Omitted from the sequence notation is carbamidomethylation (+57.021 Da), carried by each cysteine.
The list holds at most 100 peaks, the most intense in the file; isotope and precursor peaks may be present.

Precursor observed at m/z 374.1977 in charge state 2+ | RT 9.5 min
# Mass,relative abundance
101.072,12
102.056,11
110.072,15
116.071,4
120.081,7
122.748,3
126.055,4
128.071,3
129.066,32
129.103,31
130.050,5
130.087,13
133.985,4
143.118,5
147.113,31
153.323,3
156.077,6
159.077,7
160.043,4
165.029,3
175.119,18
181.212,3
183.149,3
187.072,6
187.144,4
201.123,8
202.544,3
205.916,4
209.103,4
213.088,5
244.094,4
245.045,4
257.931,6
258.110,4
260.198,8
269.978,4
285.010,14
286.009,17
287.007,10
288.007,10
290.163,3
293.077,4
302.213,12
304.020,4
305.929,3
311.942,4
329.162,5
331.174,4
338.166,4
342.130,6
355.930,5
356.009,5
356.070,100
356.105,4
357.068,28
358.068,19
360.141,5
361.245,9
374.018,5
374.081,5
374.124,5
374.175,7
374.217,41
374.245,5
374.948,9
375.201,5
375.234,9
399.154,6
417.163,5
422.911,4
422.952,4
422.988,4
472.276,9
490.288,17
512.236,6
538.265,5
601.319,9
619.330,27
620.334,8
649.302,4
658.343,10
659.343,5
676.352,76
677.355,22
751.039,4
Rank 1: AGEETLK (99%)
Calculated monoisotopic mass: 746.3810 Da; Precursor mass error: -0.2 ppm; Intensity explained: 40%; Bond coverage: 6 of 6; Species: Homo sapiens; Residues whose order the peaks leave open: none
Marked peaks: 147.113 y(1), 260.198 y(2), 361.245 y(3), 490.288 y(4), 619.330 y(5), 676.352 y(6), 129.066 b(2), 258.110 b(3), 129.103 y(1)-H2O, 130.087 y(1)-NH3, 472.276 y(4)-H2O, 601.319 y(5)-H2O, 658.343 y(6)-H2O, 101.072 a(2), 342.130 internal EET-H2O, 360.141 internal EET, 417.163 internal GEET, 102.056 imm(E), 620.334 y(5) 13C, 659.343 y(6)-H2O 13C, 677.355 y(6) 13C

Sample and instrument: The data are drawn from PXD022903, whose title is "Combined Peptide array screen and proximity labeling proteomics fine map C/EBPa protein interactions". The sample material stems from Homo sapiens. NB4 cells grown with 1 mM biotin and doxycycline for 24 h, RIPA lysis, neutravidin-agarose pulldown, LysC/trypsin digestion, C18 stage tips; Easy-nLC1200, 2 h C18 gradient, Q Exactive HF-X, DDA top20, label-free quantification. Experimental condition: strain: NB4; material: cells; extract: neutravidin pulldown of biotinylated proteins; method: BioID, label-free DDA, Q Exactive HF-X. Proteins were proteolysed with trypsin. The fragments were produced by HCD.